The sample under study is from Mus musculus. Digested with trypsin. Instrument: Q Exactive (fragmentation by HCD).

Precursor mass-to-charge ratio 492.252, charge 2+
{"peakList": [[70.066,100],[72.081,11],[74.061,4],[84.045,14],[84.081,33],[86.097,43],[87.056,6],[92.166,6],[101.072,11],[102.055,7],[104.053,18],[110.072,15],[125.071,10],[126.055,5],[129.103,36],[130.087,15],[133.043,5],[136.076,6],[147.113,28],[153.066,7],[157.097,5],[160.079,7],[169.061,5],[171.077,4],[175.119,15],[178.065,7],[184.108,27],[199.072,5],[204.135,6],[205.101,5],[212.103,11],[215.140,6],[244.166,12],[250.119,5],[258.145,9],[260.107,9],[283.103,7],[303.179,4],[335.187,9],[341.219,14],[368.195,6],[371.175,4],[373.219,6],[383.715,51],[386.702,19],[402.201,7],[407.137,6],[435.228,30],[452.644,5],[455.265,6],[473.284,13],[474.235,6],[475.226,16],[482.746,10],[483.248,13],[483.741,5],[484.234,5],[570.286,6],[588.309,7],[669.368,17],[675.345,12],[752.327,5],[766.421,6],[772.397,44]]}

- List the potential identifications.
  NPPSDAVQR (very high, 99%)

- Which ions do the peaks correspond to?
  70.066  imm(P)
72.081  imm(V)
84.045  imm(Q-17)
87.056  a1
101.072  imm(Q)
175.119  y1
184.108  a2
212.103  b2
303.179  y2
386.702  y7^2
435.228  y8^2
473.284  y4
483.248  prec-18^2
483.741  prec-17^2
588.309  y5
675.345  y6
772.397  y7

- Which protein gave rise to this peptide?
  Peripheral plasma membrane protein CASK (Cask, O70589), residues 400 to 408.

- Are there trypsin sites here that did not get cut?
  None.

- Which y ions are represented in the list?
  y1, y2, y4, y5, y6, y7 and y8.